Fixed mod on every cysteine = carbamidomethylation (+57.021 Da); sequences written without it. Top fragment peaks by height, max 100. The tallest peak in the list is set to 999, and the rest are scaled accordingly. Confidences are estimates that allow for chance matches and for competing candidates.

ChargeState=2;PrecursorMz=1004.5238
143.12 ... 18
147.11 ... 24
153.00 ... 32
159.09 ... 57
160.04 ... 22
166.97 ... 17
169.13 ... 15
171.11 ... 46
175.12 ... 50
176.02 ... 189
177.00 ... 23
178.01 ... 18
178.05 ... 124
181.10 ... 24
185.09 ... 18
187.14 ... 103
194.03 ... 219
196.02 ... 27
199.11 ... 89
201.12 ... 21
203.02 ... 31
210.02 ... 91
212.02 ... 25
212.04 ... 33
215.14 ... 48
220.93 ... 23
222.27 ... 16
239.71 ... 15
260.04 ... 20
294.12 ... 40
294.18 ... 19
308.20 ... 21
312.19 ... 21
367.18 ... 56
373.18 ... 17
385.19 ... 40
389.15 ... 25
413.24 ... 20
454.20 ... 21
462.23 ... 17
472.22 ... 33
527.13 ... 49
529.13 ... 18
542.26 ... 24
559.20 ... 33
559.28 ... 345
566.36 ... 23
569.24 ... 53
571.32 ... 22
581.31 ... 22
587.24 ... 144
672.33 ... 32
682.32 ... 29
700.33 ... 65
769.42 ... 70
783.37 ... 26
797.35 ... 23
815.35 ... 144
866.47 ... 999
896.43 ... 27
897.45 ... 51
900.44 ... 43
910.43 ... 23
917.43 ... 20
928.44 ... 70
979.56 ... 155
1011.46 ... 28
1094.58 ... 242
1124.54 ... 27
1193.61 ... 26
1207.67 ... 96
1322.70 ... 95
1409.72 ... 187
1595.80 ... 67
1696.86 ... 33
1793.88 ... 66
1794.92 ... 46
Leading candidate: TLPTWSDIDLPPIPSAER [99%]
Chemical formula: C91H142N22O29
Intensity explained: 64%
Bond coverage: 13 of 17
Interpreted peaks:
mz,ion
175.12,y1
462.23,y4
559.28,y5
769.42,y7
866.47,y8
979.56,y9
1094.58,y10
1207.67,y11
1322.70,y12
1409.72,y13
1595.80,y14
1696.86,y15
897.45,y16++
215.14,b2
312.19,b3
413.24,b4
542.26,y5-NH3
294.18,b3-H2O
581.31,b5-H2O
783.37,b7-H2O
187.14,a2
171.11,PT-CO internal
181.10,PT-H2O internal
185.09,PS internal
199.11,PT internal
308.20,LPP internal
367.18,PTW-H2O internal
385.19,PTW internal
389.15,WSD internal
472.22,PTWS internal
587.24,PTWSD internal
700.33,PTWSDI internal
159.09,immonium W

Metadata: Material from Arabidopsis thaliana was analysed. The study defines the in vivo protein interactome of the chloroplast mTERF9 protein in Arabidopsis by co-immunoprecipitation followed by mass spectrometry. Immunoprecipitates from the mTERF9 bait line are compared with wild-type controls, each in triplicate and each done in two conditions, coded as with and without (probably RNase treatment). Immunoprecipitated proteins precipitated in methanol/ammonium acetate, reduced, alkylated, trypsin digested; nanoLC C18 (Easy-nLC 1000) on Q Exactive Plus, positive mode, DDA top10 HCD. The digest was prepared with trypsin.